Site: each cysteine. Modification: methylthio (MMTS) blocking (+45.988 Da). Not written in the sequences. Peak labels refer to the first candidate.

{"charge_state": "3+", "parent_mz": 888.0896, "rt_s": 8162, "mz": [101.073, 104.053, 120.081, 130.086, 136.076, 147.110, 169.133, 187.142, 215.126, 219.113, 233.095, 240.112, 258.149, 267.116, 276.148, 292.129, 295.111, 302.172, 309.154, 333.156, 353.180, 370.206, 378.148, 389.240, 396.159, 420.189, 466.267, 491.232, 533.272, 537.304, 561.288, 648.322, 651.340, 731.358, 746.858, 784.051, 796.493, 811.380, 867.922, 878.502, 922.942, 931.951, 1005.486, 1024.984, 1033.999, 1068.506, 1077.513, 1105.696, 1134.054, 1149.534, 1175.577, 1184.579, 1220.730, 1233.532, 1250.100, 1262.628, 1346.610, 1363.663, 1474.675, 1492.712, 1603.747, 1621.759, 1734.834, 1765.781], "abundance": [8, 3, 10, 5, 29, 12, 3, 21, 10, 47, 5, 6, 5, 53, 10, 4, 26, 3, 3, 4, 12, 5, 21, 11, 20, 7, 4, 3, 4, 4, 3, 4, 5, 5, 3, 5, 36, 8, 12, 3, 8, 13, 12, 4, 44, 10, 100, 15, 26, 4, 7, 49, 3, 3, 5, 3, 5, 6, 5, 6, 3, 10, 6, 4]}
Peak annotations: 389.24 [y3] | 561.29 [y5] | 648.32 [y6] | 1149.53 [y10] | 1262.63 [y11] | 1363.66 [y12] | 1492.71 [y13] | 746.86 [y13++] | 1621.76 [y14] | 811.38 [y14++] | 1734.83 [y15] | 867.92 [y15++] | 931.95 [y16++] | 1005.49 [y17++] | 1034.00 [y18++] | 1077.51 [y19++] | 1134.05 [y20++] | 1184.58 [y21++] | 1250.10 [y22++] | 295.11 [b2] | 396.16 [b3] | 130.09 [y1-NH3] | 731.36 [y7-H2O] | 1603.75 [y14-H2O] | 922.94 [y16-H2O++] | 1024.98 [y18-H2O++] | 1068.51 [y19-H2O++] | 1175.58 [y21-H2O++] | 378.15 [b3-H2O] | 491.23 [b4-H2O] | 267.12 [a2] | 233.10 [internal MT] | 292.13 [internal SGF] | 302.17 [internal TIS] | 333.16 [internal GFQ] | 420.19 [internal SGFQ] | 104.05 [immonium M] | 120.08 [immonium F] | 136.08 [immonium Y]
Rank 1: YMTISGFQIEETIDRETSGDLEK (0.99)
Modified residues: none | Formula: C114H180N28O43S | Calculated monoisotopic mass: 2661.2480 Da | Precursor error: -0.4 ppm | Intensity explained: 70% | Bonds covered: 16 of 22 | Protein's organism: Gallus gallus | Neutral mass: 2661.247 Da
Apparently also in the isolation window: QQLLADPLVPPQLTIK/2 at m/z 887.53, with 370.21 [b3] | 796.49 [y7] | 1105.70 [y10] | 1220.73 [y11]

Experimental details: Organism(s): Gallus gallus. The sample: strain: specific-pathogen-free White Leghorn; material: spleen; time: 4 days post-infection. Proteins were digested with trypsin. Source instrument: Q Exactive.